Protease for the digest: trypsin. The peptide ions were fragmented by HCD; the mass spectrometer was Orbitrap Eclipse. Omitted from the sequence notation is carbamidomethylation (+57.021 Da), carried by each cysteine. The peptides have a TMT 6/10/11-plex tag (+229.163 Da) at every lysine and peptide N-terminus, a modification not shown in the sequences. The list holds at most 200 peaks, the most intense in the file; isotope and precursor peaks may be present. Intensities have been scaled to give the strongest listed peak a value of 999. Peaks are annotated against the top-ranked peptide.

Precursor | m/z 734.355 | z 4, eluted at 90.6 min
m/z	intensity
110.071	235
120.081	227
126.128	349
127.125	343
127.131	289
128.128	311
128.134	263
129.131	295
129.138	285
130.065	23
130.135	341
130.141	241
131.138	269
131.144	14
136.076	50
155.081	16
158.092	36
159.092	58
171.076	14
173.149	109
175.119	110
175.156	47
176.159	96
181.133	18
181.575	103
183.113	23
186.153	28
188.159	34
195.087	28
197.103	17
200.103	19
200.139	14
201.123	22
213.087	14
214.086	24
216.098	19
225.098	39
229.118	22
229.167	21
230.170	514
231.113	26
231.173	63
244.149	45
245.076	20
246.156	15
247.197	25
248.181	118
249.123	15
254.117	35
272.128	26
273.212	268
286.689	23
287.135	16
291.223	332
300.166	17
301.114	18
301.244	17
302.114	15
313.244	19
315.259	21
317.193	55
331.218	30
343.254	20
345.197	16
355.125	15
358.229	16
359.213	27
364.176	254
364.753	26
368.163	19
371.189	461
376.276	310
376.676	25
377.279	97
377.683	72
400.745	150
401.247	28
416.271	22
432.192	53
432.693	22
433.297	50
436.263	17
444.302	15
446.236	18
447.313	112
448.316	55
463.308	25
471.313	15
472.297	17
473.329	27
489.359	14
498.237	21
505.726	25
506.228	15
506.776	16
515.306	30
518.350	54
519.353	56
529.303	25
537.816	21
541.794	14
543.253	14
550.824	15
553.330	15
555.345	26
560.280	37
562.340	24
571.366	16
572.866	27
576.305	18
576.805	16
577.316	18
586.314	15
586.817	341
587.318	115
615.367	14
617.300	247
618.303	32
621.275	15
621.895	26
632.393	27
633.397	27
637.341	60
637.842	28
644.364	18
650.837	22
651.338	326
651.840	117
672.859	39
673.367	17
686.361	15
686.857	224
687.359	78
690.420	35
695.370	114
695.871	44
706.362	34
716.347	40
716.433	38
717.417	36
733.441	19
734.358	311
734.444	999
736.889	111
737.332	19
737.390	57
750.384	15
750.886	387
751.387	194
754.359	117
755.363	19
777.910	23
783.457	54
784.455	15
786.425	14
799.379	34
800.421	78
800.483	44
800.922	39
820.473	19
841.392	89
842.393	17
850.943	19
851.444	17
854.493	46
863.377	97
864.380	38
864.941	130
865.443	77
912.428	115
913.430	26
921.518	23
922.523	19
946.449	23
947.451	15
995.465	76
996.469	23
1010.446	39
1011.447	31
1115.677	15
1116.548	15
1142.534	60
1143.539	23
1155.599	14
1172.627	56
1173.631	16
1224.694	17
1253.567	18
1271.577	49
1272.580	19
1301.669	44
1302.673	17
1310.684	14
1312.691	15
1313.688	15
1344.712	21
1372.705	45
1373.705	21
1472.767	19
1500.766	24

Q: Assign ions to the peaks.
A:
175.119	y1
246.156	y2
317.193	y3
446.236	y4
560.280	y5
617.300	y6
754.359	y7
377.683	y7^2
841.392	y8
912.428	y9
416.271	b2
286.689	b3^2
800.483	b5
400.745	b5^2
436.263	b6^2
529.303	b7^2
1172.627	b8
586.817	b8^2
1301.669	b9
651.338	b9^2
1372.705	b10
686.857	b10^2
1500.766	b11
750.886	b11^2
800.421	b12^2
864.941	b13^2
158.092	y1-17
300.166	y3-17
543.253	y5-17
272.128	y5-17^2
737.332	y7-17
995.465	y10-64
1142.534	y11-64
1271.577	y12-64
555.345	b3-17
783.457	b5-17
854.493	b6-17
1155.599	b8-17
1344.712	a10
1472.767	a11
734.358	p^4
195.087	int. HG
197.103	int. SH-28
200.103	int. AQ
201.123	int. LD-28
225.098	int. SH
229.118	int. LD
245.076	int. DE
301.114	int. GNE
302.114	int. WD
110.071	imm H
120.081	imm F
159.092	imm W
230.170	tag ion
126.128	reporter
127.125	reporter
127.131	reporter
128.128	reporter
128.134	reporter
129.131	reporter
129.138	reporter
130.135	reporter
130.141	reporter
131.138	reporter
131.144	reporter
231.173	tag ion iso1
401.247	b5^2 iso1
587.318	b8^2 iso1
618.303	y6 iso1
651.840	b9^2 iso1
687.359	b10^2 iso1
751.387	b11^2 iso1
755.363	y7 iso1
784.455	b5-17 iso1
800.922	b12^2 iso1
842.393	y8 iso1
865.443	b13^2 iso1
913.430	y9 iso1
996.469	y10-64 iso1
1143.539	y11-64 iso1
1173.631	b8 iso1
1272.580	y12-64 iso1
1302.673	b9 iso1
1373.705	b10 iso1

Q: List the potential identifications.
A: SVRLDAWDEAQVEFM(+15.99)ASHGNEAAR
Probability correct: 99%

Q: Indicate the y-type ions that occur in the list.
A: y1, y2, y3, y4, y5, y6, y7, y8 and y9.

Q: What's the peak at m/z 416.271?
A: m/z 416.271 is due to b2, that is, the first 2 residues (SV), charge 1+.

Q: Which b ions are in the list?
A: b2, b3, b5, b6, b7, b8, b9, b10, b11, b12 and b13.

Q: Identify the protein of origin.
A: ArfGAP with dual PH domains 1 (Adap1, E9PY16), residues 59 to 82.